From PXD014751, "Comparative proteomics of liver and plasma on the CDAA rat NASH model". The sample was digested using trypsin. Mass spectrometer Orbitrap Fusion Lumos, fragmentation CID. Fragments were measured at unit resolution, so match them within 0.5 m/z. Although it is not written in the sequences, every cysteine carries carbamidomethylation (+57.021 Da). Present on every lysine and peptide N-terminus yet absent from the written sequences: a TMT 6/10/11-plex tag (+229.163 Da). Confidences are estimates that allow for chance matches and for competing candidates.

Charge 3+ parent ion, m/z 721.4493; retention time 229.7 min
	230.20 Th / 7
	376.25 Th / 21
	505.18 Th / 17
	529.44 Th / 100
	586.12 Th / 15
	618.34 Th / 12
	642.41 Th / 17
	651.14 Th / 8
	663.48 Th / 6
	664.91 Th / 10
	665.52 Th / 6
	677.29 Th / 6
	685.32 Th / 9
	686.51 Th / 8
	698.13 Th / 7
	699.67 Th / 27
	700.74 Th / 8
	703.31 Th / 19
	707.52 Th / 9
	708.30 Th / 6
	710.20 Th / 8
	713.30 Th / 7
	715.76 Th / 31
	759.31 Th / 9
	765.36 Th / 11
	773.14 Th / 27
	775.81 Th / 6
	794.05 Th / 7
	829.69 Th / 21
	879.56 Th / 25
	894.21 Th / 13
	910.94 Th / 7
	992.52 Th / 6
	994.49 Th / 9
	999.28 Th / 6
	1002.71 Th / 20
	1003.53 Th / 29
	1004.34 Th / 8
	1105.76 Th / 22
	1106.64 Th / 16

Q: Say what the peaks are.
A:
m/z 376.25: y1
m/z 505.18: y2
m/z 618.34: y3
m/z 765.36: y4
m/z 879.56: y5
m/z 992.52: y6
m/z 1105.76: y7
m/z 910.94: y11++
m/z 529.44: b5++
m/z 586.12: b6++
m/z 642.41: b7++
m/z 699.67: b8++
m/z 773.14: b9++
m/z 829.69: b10++
m/z 894.21: b11++
m/z 715.76: precursor-H2O+++
m/z 1106.64: y7 isotope

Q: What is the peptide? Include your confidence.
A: ILKEDILNFLEK
Chance of being right: 99%

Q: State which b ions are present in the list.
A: b5, b6, b7, b8, b9, b10 and b11.

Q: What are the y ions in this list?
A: y1, y2, y3, y4, y5, y6, y7 and y11.

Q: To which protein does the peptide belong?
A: Dihydrolipoamide acetyltransferase component of pyruvate dehydrogenase complex (Dbt, F7EMY8), residues 200 to 211.

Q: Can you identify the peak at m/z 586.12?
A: The peak at m/z 586.12 is assigned to b6++, which represents the first 6 residues (ILKEDI), charge 2+.